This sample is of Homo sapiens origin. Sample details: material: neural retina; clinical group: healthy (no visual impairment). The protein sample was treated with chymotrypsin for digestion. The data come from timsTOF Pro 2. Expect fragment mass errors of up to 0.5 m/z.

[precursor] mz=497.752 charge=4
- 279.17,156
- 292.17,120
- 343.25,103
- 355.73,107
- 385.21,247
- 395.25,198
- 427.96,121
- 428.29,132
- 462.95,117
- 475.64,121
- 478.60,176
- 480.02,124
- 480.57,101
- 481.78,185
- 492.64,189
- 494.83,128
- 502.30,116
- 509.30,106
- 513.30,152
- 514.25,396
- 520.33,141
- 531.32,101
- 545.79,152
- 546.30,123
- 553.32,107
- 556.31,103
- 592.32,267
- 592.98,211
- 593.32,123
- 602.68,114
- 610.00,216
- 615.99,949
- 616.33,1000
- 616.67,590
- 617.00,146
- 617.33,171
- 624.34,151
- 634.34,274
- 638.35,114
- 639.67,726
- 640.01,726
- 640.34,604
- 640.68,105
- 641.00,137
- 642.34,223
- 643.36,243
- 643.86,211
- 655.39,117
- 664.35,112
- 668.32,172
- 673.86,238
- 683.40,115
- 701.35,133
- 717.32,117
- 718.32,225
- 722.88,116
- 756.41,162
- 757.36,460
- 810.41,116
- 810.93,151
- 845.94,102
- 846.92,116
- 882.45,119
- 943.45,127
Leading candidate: AAAGRVKDEFSVDKEASAH
Conf.: confident
Mods: none; Explained intensity: 25%; Bond coverage: 7 of 18; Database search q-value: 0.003; From protein: Microtubule-associated protein 2 (MAP2, P11137); Position in protein: 920-938; Species: Homo sapiens; Residues whose order the peaks leave open: A2-E9, S11-V12, A16-H19
Identified fragments: 385.21 [y4]; 509.30 [b6-NH3]; 514.25 [y5]; 545.79 [y10²⁺]; 616.67 [b12²⁺]; 624.34 [y6-H2O]; 639.67 [y18³⁺]; 642.34 [y6]; 673.86 [b13²⁺]; 757.36 [y7]; 943.45 [y9]